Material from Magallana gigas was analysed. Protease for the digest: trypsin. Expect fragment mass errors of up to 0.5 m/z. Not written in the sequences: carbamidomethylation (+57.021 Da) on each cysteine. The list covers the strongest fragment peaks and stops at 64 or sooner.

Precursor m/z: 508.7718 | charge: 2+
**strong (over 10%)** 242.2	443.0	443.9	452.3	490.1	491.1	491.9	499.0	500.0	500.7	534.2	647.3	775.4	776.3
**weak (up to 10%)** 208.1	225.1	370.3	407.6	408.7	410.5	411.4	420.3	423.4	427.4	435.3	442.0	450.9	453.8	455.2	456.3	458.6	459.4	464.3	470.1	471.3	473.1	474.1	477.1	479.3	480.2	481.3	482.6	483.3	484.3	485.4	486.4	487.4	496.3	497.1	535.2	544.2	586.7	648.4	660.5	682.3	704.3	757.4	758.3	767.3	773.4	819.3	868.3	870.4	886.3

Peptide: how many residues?
The peptide has 9 residues.

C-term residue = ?
K, lysine.

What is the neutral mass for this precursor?
(m/z − 1.00728) × 2 = 1015.529 Da.

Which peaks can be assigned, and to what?
420.3 [y4]; 534.2 [y5]; 647.3 [y6]; 775.4 [y7]; 452.3 [y8^2+]; 242.2 [b2]; 370.3 [b3]; 483.3 [b4]; 870.4 [b8]; 757.4 [y7-H2O]; 758.3 [y7-NH3]; 225.1 [b2-NH3]; 500.0 [precursor-H2O^2+]; 535.2 [y5 iso1]; 648.4 [y6 iso1]; 776.3 [y7 iso1]

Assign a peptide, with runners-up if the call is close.
IQQINSGEK
Probability: 99%

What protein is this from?
Small ribosomal subunit protein mS35 mitochondrial conserved domain-containing protein (A0A8W8JKB5), residues 286 to 294.

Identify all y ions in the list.
y4, y5, y6, y7 and y8.

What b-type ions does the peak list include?
b2, b3, b4 and b8.